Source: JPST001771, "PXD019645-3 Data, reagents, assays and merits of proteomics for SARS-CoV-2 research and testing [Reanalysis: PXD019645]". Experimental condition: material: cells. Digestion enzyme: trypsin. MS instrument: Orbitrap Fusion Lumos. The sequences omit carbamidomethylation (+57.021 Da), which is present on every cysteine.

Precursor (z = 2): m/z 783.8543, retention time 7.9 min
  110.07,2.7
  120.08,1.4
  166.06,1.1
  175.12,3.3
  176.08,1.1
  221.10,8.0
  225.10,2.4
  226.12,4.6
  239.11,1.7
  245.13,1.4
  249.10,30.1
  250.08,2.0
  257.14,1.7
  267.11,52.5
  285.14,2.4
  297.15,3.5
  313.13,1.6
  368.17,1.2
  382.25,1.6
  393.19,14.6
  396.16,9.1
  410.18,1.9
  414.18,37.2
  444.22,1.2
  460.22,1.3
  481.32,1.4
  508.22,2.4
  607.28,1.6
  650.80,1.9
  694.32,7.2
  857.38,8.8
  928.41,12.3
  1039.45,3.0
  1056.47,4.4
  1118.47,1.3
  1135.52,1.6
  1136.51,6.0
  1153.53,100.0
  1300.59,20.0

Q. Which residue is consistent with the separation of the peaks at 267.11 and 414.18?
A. The observed gap, 147.07, agrees with the residue mass of phenylalanine (F), 147.07.

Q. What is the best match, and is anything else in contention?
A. EHFPQAYSVDMSR, 0.99

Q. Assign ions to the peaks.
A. 110.07 = immonium H, 120.08 = immonium F, 175.12 = y1, 226.12 = int. PQ, 239.11 = a2, 245.13 = y2-NH3, 249.10 = b2-H2O, 257.14 = int. HF-CO, 267.11 = b2, 285.14 = int. HF, 297.15 = int. PQA, 393.19 = y3, 396.16 = b3-H2O, 414.18 = b3, 444.22 = int. FPQA, 460.22 = int. PQAY, 508.22 = y4, 607.28 = y5, 650.80 = y11++, 694.32 = y6, 857.38 = y7, 928.41 = y8, 1039.45 = y9-NH3, 1056.47 = y9, 1135.52 = y10-H2O, 1136.51 = y10-NH3, 1153.53 = y10, 1300.59 = y11

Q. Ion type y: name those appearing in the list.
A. y1, y3, y4, y5, y6, y7, y8, y9, y10 and y11.

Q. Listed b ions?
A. b2 and b3.